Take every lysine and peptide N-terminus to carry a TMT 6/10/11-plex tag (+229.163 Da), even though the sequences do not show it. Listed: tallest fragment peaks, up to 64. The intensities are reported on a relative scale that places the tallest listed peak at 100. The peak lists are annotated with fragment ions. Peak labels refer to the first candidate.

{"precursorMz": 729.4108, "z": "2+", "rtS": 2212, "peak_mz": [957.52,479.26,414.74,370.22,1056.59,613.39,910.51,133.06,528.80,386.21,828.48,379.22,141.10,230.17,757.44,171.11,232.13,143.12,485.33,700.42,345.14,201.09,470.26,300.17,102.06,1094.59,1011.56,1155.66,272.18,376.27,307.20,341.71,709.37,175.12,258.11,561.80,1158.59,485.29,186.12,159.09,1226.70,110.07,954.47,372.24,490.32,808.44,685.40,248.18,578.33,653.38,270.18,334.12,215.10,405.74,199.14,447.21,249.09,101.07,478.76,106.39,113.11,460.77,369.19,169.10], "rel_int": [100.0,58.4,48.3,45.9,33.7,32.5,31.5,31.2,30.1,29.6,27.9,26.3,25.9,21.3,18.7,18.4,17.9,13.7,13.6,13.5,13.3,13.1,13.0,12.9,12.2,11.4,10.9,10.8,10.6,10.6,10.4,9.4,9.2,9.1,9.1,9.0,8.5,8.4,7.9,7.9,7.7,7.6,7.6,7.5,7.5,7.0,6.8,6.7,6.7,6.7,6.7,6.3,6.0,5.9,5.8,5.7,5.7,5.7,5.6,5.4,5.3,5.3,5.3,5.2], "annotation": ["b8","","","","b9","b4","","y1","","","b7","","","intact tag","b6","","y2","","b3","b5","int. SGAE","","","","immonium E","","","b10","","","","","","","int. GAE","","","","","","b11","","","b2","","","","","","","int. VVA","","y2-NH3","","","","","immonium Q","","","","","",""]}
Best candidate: AALQSGAEVVAVN - 99%
Modified residues: only the fixed ones; Calculated mass: 1456.8088 Da; Mass error: -1.2 ppm; Share of listed intensity explained: 39%; Cleavages seen: 11 of 12; Protein match: Glyceraldehyde-3-phosphate dehydrogenase (D7RF64); Residues: 19-31; Specificity: one end was not made by the enzyme

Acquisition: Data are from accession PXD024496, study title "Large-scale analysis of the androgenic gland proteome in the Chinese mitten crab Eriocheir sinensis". The sample was sourced from Eriocheir sinensis. Proteins were proteolysed with trypsin. Instrument: Q Exactive HF, HCD.